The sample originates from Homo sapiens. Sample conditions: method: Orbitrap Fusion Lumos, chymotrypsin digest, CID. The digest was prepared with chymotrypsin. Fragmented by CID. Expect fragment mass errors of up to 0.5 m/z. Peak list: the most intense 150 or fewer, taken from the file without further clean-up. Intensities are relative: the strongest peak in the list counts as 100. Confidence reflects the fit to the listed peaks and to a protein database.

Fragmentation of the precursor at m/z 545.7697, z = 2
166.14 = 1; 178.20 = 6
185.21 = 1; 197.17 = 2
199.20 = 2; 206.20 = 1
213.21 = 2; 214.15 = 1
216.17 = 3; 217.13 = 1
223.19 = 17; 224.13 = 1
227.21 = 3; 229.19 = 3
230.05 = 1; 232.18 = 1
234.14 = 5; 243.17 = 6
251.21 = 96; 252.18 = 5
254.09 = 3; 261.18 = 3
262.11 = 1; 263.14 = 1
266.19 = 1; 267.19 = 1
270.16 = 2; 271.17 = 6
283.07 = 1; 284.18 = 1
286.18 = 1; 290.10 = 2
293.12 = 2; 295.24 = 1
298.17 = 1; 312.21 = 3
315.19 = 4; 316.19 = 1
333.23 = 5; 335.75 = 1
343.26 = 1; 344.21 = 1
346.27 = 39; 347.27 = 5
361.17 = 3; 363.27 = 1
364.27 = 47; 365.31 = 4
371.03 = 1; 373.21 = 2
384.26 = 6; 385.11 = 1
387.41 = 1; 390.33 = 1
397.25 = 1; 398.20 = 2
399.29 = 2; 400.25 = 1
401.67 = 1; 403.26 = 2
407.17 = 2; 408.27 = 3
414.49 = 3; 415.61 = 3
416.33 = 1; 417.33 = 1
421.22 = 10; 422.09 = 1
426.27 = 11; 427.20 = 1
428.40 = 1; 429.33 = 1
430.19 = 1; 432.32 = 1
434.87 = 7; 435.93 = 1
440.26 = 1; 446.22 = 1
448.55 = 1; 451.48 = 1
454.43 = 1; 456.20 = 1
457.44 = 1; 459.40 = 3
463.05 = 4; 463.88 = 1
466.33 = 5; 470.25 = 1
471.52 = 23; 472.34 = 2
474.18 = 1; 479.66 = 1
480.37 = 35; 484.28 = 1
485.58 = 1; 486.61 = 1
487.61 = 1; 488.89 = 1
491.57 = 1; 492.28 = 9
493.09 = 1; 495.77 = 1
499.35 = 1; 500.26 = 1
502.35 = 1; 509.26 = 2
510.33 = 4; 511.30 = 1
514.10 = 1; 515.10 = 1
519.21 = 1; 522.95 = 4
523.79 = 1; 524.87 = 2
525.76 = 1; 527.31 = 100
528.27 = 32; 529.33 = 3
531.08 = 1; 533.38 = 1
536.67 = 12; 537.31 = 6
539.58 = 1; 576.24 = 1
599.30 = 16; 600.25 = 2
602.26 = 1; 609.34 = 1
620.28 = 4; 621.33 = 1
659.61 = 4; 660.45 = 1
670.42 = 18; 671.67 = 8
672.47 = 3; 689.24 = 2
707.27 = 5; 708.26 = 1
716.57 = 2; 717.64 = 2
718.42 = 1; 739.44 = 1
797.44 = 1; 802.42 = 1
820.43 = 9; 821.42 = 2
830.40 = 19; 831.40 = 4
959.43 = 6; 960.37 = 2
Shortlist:
  NRISQAC(cam)EL | 99%
Modifications: carbamidomethylation on C7
Calculated monoisotopic mass: 1089.5237 Da
Precursor error: +1.1 ppm
Bonds covered: 7 of 8
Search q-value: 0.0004
Measured neutral mass: 1089.525 Da
Peak identities: 261.18: y2, 421.22: y3, 492.28: y4, 620.28: y5, 707.27: y6, 820.43: y7, 271.17: b2, 384.26: b3, 599.30: b5, 670.42: b6, 830.40: b7, 959.43: b8, 480.37: b8^2, 689.24: y6-H2O, 254.09: b2-NH3, 536.67: p-H2O^2, 385.11: b3+i, 422.09: y3+i, 493.09: y4+i, 600.25: b5+i, 621.33: y5+i, 708.26: y6+i, 821.42: y7+i, 831.40: b7+i, 960.37: b8+i